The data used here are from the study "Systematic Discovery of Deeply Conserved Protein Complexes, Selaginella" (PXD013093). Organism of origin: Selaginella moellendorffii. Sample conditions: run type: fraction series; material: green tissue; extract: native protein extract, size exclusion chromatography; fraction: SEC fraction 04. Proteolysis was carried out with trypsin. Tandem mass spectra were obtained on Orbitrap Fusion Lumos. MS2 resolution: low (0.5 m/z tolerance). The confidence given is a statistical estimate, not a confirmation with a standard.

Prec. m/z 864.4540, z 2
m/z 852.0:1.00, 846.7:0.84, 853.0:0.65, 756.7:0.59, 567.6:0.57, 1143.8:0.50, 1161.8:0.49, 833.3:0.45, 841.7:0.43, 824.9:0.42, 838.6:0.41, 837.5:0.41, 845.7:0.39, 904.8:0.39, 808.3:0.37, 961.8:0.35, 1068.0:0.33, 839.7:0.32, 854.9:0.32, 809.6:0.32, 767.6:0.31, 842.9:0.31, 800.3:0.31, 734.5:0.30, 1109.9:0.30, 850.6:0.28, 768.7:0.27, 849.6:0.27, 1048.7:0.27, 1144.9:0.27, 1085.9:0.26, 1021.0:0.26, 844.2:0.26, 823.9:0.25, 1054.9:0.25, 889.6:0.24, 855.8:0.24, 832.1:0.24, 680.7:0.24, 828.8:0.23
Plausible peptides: {"(ac)-SSPAEFYHSLPPIIK": "99%"}
PTMs: acetylation on the N-terminus
Molecular formula: C82H122N18O23
Calculated mass: 1726.8930 Da
Intensity explained: 26%
Backbone bonds with an ion: 7 of 14
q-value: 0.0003
Protein match: Derlin (SELMODRAFT_266761, D8QZL0)
Protein's organism: Selaginella moellendorffii
Residues the ladder does not order: P3-F6, P11-K15
Explained peaks:
567.6,y5
680.7,y6
756.7,y13^2
767.6,y7
800.3,y14^2
904.8,y8
961.8,b8
1048.7,b9
1068.0,y9
1161.8,b10